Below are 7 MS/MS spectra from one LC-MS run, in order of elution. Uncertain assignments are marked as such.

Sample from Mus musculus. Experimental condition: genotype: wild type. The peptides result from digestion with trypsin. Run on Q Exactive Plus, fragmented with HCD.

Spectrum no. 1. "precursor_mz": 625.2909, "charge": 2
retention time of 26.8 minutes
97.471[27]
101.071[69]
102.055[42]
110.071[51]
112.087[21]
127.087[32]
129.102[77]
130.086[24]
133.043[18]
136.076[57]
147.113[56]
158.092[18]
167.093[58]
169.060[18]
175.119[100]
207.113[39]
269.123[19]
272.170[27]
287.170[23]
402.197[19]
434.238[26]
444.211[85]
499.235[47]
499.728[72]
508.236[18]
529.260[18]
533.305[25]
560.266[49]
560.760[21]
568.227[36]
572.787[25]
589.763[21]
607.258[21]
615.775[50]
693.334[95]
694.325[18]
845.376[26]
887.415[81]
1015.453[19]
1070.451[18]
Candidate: no peptide assigned

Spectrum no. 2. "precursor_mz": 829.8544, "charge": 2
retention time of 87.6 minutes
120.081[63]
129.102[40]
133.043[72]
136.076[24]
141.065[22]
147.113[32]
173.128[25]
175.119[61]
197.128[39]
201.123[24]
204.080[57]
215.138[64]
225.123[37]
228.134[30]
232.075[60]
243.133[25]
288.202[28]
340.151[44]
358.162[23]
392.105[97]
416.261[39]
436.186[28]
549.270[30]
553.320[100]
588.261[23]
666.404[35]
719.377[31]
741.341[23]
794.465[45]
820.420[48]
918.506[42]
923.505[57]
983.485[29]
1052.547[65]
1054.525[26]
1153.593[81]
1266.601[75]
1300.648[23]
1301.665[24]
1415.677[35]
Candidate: C(cam)AC(cam)PDAYTGILC(cam)EK picked at isotope +1
Assignment confidence: 0.99
Marked peaks:
* 129.102 = y1-H2O
* 133.043 = a1
* 136.076 = Y immonium
* 147.113 = y1
* 204.080 = a2
* 232.075 = b2
* 392.105 = b3
* 436.186 = y3
* 549.270 = y4
* 719.377 = y6
* 820.420 = y7
* 983.485 = y8
* 1054.525 = y9
* 1266.601 = y11

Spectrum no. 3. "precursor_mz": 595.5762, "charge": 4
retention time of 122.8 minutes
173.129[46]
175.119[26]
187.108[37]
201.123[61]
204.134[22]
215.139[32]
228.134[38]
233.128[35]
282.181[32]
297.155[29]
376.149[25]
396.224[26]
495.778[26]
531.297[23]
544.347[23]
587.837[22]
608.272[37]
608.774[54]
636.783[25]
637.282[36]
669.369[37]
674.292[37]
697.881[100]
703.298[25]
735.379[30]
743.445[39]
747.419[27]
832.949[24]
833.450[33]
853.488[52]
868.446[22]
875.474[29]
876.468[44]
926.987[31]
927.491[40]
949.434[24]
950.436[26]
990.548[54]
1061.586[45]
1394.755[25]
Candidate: ISVAGVTSGNVGYLAHAIHQVTK(cam)
Assignment confidence: 0.40
Next best: ISVAGVTSGNVGYLAHAIH(cam)QVTK - 0.35
The doubt is over which residue is modified.
Marked peaks (top candidate):
* 173.129 = a2
* 187.108 = y1-NH3
* 201.123 = b2
* 204.134 = y1
* 228.134 = int QV
* 282.181 = b3-H2O
* 495.778 = y8²⁺
* 531.297 = y9²⁺
* 587.837 = y10²⁺
* 669.369 = y5
* 697.881 = y12²⁺
* 747.419 = y13²⁺
* 832.949 = y15²⁺
* 833.450 = y15²⁺ iso1
* 853.488 = y7
* 868.446 = b10-H2O
* 876.468 = y16²⁺
* 926.987 = y17²⁺
* 927.491 = y17²⁺ iso1
* 990.548 = y8
* 1061.586 = y9
* 1394.755 = y12

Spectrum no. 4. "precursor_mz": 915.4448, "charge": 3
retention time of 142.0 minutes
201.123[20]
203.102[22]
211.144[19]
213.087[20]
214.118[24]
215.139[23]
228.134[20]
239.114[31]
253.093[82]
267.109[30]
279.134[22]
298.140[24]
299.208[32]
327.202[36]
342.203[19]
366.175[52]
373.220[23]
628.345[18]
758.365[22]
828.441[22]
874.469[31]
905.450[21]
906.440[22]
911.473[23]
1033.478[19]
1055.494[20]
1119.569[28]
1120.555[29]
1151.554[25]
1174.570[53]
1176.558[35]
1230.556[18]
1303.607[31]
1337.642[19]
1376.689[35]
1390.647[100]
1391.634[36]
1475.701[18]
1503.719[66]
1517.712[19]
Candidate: HETQPYEVALVHWENEELNYIK picked at isotope +3
Assignment confidence: 0.55
Marked peaks:
* 239.114 = a2
* 267.109 = b2
* 1055.494 = b9
* 1151.554 = y9
* 1337.642 = y10

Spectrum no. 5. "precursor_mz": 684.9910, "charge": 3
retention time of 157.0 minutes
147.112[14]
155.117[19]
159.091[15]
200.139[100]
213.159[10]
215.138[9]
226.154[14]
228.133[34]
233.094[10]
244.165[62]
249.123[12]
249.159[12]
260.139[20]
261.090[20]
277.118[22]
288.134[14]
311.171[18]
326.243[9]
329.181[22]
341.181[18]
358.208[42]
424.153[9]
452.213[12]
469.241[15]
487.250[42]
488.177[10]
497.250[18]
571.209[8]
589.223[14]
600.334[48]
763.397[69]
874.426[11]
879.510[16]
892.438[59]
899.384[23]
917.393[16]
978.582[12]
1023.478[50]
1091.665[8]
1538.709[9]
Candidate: (cam)-GITWGEDTLMEYLENPK
Assignment confidence: 0.70
Marked peaks:
* 147.112 = y1
* 159.091 = W immonium
* 200.139 = a2
* 215.138 = int IT
* 226.154 = y2-H2O
* 228.133 = b2
* 233.094 = int ME-CO
* 244.165 = y2
* 260.139 = int TW-CO
* 261.090 = int ME
* 288.134 = int TW
* 311.171 = b3-H2O
* 329.181 = b3
* 341.181 = y3-NH3
* 358.208 = y3
* 424.153 = int MEY
* 469.241 = y4-H2O
* 487.250 = y4
* 488.177 = int WGED
* 497.250 = b4-H2O
* 600.334 = y5
* 763.397 = y6
* 874.426 = y7-H2O
* 892.438 = y7
* 899.384 = b8-H2O
* 917.393 = b8
* 1023.478 = y8
* 1538.709 = y13

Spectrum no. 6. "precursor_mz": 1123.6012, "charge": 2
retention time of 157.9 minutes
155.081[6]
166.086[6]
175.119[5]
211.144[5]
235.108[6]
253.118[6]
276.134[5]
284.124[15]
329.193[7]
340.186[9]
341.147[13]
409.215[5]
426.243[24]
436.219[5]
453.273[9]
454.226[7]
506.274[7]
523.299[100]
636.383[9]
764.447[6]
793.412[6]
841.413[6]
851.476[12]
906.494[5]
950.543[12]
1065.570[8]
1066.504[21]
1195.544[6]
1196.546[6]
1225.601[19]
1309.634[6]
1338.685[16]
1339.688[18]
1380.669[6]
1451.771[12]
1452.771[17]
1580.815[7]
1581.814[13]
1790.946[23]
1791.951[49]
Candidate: IGPGEPLELLC(cam)N(deam)VSGALPPPGR picked at isotope +2
Assignment confidence: 0.90
Marked peaks:
* 155.081 = int GP
* 175.119 = y1
* 211.144 = int PL
* 284.124 = int PGE
* 329.193 = y3
* 340.186 = int EPL
* 341.147 = int GPGE
* 409.215 = y4-NH3
* 426.243 = y4
* 436.219 = b5-H2O
* 453.273 = int PLEL
* 454.226 = b5
* 506.274 = y5-NH3
* 523.299 = y5
* 636.383 = y6
* 764.447 = y8
* 793.412 = b8
* 851.476 = y9
* 906.494 = b9
* 950.543 = y10
* 1065.570 = y11
* 1225.601 = y12
* 1338.685 = y13
* 1339.688 = y13 iso1
* 1451.771 = y14
* 1452.771 = y14 iso1
* 1580.815 = y15
* 1581.814 = y15 iso1
* 1790.946 = y17
* 1791.951 = y17 iso1

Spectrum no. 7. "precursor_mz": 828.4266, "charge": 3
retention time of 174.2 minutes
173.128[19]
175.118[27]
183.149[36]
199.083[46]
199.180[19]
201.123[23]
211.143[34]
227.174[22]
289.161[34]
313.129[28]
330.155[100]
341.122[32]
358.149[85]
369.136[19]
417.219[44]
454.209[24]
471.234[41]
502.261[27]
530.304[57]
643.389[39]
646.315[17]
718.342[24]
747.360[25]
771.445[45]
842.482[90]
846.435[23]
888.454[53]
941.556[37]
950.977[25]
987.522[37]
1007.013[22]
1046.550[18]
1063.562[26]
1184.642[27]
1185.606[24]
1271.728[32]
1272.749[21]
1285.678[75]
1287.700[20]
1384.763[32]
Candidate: (cam)-NWLLFAC(cam)HVTNEVAQLIQGGR
Assignment confidence: 0.55
Marked peaks:
* 173.128 = int VT-CO
* 175.118 = y1
* 199.180 = int LL-CO
* 201.123 = int VT
* 227.174 = int LL
* 289.161 = y3
* 330.155 = a2
* 341.122 = b2-NH3
* 358.149 = b2
* 369.136 = int AC(cam)H
* 417.219 = y4
* 454.209 = b3-NH3
* 471.234 = b3
* 530.304 = y5
* 643.389 = y6
* 771.445 = y7
* 842.482 = y8
* 941.556 = y9
* 1007.013 = y18²⁺
* 1063.562 = y19²⁺
* 1184.642 = y11
* 1285.678 = y12
* 1384.763 = y13